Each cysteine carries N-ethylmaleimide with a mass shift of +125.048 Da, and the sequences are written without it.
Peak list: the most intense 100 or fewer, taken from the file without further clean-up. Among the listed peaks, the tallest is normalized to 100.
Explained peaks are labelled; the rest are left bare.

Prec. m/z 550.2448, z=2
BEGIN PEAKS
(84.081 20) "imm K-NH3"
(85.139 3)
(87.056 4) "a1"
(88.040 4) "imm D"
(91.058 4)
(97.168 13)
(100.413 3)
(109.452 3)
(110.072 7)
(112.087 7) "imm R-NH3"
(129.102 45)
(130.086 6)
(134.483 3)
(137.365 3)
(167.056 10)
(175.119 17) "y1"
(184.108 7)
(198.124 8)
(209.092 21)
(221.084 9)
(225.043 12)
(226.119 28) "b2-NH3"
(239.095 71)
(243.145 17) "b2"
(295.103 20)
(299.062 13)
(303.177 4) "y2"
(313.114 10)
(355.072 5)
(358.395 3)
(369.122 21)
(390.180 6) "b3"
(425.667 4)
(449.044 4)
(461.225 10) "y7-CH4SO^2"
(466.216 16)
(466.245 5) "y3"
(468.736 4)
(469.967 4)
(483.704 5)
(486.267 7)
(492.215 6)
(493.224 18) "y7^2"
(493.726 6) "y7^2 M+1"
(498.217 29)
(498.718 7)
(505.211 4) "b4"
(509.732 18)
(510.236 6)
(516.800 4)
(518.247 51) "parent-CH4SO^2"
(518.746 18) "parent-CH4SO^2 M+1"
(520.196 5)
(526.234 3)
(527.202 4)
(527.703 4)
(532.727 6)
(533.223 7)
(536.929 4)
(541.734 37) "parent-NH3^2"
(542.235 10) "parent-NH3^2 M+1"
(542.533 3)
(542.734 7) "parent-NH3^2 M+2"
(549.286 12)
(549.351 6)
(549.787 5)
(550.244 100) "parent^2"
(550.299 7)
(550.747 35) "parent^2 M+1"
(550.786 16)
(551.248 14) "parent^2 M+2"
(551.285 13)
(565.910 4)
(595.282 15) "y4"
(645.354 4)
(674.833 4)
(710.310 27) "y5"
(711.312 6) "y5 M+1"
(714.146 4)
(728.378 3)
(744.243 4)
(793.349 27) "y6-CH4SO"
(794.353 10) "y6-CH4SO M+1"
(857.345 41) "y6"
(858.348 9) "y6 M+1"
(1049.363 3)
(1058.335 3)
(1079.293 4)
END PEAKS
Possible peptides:
1. NKM[Oxidation]DEYQR (99%)
Modified residues: oxidation on M3
Chemical formula: C44H70N14O17S
Theoretical neutral mass: 1098.4764 Da
Precursor mass error: -1.2 ppm
Intensity explained: 51%
Bond coverage: 7 of 7
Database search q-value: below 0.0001
Protein: procollagen-proline 4-dioxygenase (PH4alphaEFB, Q9VA69)
Protein's organism: Drosophila melanogaster
Residues whose order the peaks leave open: none

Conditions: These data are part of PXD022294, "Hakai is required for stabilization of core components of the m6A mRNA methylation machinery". The sample originates from Drosophila melanogaster. Conditions of this sample: strain: S2R+; material: cells; genotype: control knockdown (lacZ dsRNA). Digest: trypsin. Instrument = Q Exactive Plus; fragmentation = HCD.